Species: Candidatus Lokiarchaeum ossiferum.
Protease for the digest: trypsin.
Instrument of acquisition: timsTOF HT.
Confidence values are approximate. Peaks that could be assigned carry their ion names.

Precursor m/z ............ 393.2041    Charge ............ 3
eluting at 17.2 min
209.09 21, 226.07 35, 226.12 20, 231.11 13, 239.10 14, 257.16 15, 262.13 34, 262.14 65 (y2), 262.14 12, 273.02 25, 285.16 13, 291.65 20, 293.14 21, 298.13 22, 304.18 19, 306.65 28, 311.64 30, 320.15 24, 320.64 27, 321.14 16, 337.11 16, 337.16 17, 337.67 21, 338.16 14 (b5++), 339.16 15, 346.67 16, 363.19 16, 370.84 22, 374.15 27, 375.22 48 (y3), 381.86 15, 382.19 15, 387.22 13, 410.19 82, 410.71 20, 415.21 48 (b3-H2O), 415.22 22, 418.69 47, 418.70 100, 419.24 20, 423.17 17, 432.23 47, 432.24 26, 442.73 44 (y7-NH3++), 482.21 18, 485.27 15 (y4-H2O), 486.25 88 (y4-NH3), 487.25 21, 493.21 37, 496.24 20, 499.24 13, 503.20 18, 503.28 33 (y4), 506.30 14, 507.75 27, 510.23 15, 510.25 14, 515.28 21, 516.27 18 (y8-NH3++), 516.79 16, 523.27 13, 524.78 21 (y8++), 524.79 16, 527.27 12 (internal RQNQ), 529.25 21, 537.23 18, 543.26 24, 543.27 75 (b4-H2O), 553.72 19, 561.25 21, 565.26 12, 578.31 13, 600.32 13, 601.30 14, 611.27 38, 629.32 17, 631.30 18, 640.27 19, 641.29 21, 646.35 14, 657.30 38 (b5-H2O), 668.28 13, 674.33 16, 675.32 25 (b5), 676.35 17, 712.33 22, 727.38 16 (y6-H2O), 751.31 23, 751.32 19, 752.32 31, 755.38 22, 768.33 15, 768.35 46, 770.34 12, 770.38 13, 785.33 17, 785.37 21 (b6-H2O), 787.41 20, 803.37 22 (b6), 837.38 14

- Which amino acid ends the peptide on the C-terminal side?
  K (lysine).

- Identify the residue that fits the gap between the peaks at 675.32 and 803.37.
  gap=128.05; residue=glutamine (Q); residue mass=128.06

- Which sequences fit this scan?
  EFRQNQIDK
Conf.: 0.90

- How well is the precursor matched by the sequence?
  Expected m/z 393.2035; deviation +1.5 ppm.

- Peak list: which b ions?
  b5 and b6.

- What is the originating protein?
  Metallo-beta-lactamase domain-containing protein (NEF87_001675, A0ABY6HPD5), residues 112 to 120.

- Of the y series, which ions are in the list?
  y2, y3, y4 and y8.